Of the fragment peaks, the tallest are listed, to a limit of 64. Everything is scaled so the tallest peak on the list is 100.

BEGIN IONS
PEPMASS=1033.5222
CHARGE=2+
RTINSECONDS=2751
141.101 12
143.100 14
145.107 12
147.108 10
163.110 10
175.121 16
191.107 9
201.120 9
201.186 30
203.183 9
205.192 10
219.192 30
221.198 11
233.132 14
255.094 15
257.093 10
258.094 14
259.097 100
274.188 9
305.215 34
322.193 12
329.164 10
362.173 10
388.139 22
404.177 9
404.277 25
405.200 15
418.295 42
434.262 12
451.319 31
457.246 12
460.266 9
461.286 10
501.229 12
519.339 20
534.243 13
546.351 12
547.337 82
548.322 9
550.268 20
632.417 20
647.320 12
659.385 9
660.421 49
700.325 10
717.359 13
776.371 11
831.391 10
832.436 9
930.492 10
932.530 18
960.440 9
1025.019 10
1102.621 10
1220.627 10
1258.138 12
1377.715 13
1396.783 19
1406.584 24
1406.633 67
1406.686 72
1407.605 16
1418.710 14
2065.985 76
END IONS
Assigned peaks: y1 175.121, y2 274.188, b1 418.295, y3 460.266, a2 519.339, b2 547.337, a3 632.417, b3 660.421, y5 717.359, y7 960.440, precursor-NH3(2+) 1025.019, y10 1406.633
Candidate: (itraq8)-LEIPWYENQEWVR, 99%
Modified residues: an iTRAQ 8-plex tag on the N-terminus
Chemical formula: C90[13C]7H140N23[15N]O26
Calculated monoisotopic mass: 2065.0576 Da
Mass error: -13.4 ppm
Intensity explained: 27%
Bonds covered: 8 of 12
Precursor neutral mass: 2065.030 Da

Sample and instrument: The biological material was derived from Arachis hypogaea. Experimental condition: run type: fraction series; material: shell; extract: high-pH reversed-phase peptide fraction; itraq channels: mixed treatment conditions. The enzyme used for digestion was trypsin. Instrument of acquisition: TripleTOF 5600.